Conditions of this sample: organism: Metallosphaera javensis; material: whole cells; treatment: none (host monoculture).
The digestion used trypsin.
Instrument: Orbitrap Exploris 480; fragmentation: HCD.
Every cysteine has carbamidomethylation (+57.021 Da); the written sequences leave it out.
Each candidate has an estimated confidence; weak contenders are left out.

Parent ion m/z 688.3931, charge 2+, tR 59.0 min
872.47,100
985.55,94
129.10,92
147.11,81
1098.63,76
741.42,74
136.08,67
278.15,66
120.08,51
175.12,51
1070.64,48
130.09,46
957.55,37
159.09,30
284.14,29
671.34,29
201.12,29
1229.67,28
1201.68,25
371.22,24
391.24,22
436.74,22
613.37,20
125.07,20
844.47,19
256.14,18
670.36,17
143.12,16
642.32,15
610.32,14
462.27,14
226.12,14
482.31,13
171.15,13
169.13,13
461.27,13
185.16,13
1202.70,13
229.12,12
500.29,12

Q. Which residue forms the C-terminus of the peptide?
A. K, that is, lysine.

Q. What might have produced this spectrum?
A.
1. RTEILQMLLMK, probability 99%

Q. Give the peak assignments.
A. y1-H2O (129.10), y1-NH3 (130.09), y1 (147.11), y2 (278.15), b6++ (371.22), y3 (391.24), b7++ (436.74), b4 (500.29), b5 (613.37), b6 (741.42), a7 (844.47), b7 (872.47), a8 (957.55), b8 (985.55), a9 (1070.64), b9 (1098.63), y10-H2O (1201.68), b10 (1229.67)

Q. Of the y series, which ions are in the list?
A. y1, y2 and y3.

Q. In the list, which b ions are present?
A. b4, b5, b6, b7, b8, b9 and b10.

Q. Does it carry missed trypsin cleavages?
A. 1, C-terminal to R1.

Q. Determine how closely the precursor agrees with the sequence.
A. Calculation gives m/z 688.3936, hence an error of -0.8 ppm.